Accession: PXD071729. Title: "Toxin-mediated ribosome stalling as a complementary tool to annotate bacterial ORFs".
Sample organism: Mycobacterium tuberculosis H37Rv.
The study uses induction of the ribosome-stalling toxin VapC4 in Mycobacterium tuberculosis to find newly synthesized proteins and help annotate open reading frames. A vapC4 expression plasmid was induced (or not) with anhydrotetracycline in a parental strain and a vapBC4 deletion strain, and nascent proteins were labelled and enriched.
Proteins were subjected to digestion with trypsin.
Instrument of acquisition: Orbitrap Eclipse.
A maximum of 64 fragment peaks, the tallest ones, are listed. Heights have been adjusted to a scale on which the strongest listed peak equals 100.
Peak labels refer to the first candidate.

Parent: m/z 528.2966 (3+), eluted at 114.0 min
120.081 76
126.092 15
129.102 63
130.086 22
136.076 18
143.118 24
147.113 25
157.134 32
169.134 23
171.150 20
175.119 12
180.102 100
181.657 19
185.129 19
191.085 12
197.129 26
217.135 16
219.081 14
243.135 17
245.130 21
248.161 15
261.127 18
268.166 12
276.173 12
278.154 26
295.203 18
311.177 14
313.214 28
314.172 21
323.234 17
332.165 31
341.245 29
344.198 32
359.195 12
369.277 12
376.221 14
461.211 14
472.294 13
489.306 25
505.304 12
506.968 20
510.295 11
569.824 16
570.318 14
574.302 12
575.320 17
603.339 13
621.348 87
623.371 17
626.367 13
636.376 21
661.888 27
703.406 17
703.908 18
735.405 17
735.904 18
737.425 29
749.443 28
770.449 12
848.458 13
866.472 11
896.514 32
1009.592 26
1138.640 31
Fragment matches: 147.113 y1 +K, 278.154 y2 +M, 621.348 y5 +PFV, 311.177 y5^2, 749.443 y6 +K, 896.514 y7 +F, 1009.592 y8 +L, 505.304 y8^2, 1138.640 y9 +E, 569.824 y9^2, 626.367 y10^2 +L, 661.888 y11^2 +A, 735.405 y12^2 +M[Oxidation], 261.127 b2 +LM[Oxidation], 332.165 b3 +A, 574.302 b5 +LE, 129.102 y1-18, 130.086 y1-17, 703.406 y12-64^2, 197.129 b2-64, 268.166 b3-64, 510.295 b5-64, 770.449 b7-64, 506.968 precursor-64^3, 314.172 ALE internal, 344.198 PFV internal, 461.211 M[Oxidation]ALE internal, 472.294 KPFV internal, 120.081 imm(F), 703.908 y12-64^2 isotope, 735.904 y12^2 isotope
Best match: LM[Oxidation]ALELFKPFVMK
Match probability: 99%
Runners-up: none found
Calculated mass: 1581.8663 Da; Mass error: +1.1 ppm; Share of listed intensity explained: 54%; Backbone bonds with an ion: 10 of 12; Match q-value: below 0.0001; Source protein: DNA-directed RNA polymerase subunit beta' (rpoC, P9WGY7); Taxon: Mycobacterium tuberculosis; Order taken from the database: P9-V11
Probable second peptide in the scan: LNAAEAFETFLQTK (3+, m/z 528.28): 248.161 y2, 376.221 y3, 489.306 y4, 636.376 y5, 737.425 y6, 866.472 y7